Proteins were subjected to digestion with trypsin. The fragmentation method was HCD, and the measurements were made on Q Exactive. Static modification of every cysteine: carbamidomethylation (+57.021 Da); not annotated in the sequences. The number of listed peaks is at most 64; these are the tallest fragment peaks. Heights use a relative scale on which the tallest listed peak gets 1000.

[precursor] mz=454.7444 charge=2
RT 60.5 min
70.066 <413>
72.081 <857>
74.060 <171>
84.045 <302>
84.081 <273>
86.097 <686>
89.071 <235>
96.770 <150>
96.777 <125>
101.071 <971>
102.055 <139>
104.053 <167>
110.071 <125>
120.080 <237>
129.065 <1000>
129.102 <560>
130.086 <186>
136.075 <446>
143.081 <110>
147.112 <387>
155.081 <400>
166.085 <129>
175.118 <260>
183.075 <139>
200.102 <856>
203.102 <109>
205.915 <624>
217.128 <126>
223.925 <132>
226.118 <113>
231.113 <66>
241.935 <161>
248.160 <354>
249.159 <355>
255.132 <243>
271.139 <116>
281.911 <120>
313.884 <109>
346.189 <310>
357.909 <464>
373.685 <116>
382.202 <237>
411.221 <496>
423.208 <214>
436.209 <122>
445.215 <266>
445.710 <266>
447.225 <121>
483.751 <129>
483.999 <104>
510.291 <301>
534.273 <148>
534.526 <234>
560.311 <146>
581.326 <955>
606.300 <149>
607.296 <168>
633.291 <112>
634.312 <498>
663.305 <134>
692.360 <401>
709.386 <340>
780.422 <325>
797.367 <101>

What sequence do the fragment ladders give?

The precursor ion (m/z 454.7444, charge 2+) has a neutral mass of 907.474 Da.

y series, C-terminal end first, starting from the mass of water plus a proton (19.018):
y1 147.112: +128.094 = K
y2 248.160: +101.048 = T
y3 411.221: +163.061 = Y
y4 510.291: +99.070 = V
y5 581.326: +71.035 = A
y6 709.386: +128.060 = Q
y7 780.422: +71.036 = A
Spacing between the final y ion and MH+: 128.06 = possibly Q, or A + G

b series, N-terminal end first, starting from the mass of a proton (1.007):
b? 129.065: +128.058 = possibly Q, or A + G
b? 200.102: +71.037 = A

These steps get as far as [128.058]AQAVYTK, leaving the gaps open.

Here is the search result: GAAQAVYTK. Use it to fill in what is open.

- GA: calculated 128.059, observed 128.058
Peptide mass: 907.476 Da (calculated).

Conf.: secure
Identified fragments:
72.081 imm V
74.060 imm T
84.045 imm Q-NH3
84.081 imm K-NH3
101.071 a2
129.065 b2
129.102 y1-H2O
130.086 y1-NH3
136.075 imm Y
143.081 internal-AA
147.112 y1
200.102 b3
248.160 y2
271.139 internal-AAQ
346.189 y6-H2O²⁺
382.202 y7-NH3²⁺
411.221 y3
510.291 y4
581.326 y5
692.360 y6-NH3
709.386 y6
780.422 y7